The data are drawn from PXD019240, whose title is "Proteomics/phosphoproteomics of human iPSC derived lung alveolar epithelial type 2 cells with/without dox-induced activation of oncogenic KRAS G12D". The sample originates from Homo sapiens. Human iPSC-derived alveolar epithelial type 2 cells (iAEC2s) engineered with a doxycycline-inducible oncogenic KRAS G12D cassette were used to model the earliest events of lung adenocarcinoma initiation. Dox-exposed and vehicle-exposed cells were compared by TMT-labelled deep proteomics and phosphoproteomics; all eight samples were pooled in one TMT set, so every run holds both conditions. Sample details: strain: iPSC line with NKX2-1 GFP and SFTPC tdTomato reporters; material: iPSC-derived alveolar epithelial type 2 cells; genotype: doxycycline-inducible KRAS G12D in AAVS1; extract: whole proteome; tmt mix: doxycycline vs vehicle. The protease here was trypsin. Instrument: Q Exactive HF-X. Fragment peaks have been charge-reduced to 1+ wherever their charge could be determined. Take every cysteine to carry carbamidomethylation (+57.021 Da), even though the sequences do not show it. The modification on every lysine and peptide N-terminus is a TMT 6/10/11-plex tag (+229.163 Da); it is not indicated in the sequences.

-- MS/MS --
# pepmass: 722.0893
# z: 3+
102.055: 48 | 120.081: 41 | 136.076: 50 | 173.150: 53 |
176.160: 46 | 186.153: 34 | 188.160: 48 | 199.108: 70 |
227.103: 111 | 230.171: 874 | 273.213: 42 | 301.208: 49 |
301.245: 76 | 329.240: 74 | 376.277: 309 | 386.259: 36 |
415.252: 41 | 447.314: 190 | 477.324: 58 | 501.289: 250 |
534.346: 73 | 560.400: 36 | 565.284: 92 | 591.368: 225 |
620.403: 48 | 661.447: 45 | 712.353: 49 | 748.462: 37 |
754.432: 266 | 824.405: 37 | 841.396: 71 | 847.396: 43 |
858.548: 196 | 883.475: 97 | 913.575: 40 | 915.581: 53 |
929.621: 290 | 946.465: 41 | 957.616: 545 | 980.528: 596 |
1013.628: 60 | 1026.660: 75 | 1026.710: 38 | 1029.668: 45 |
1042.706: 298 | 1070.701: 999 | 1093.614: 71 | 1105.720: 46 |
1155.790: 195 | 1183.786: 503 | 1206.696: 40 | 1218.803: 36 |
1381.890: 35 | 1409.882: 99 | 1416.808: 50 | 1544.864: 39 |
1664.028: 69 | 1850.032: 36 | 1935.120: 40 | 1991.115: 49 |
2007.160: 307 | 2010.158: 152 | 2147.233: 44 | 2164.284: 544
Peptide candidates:
1. ANACNSVIKQLMK [90%]
Chemical formula: C85[13C]12H169N22[15N]3O25S2; Monoisotopic mass: 2163.2477 Da; Precursor mass error: -0.7 ppm; Share of listed intensity explained: 18%; Cleavages seen: 8 of 12; Protein: Sarcoplasmic/endoplasmic reticulum calcium ATPase 2 (ATP2A2, P16615); Protein's organism: Homo sapiens; Order taken from the database: A3-S6, L11-M12
Assignments: 376.28 y1; 620.40 y3; 748.46 y4; 1105.72 y5; 1218.80 y6; 301.21 b1; 415.25 b2; 847.40 b6; 946.47 b7; 1416.81 b9; 1544.86 b10; 273.21 a1; 230.17 tag ion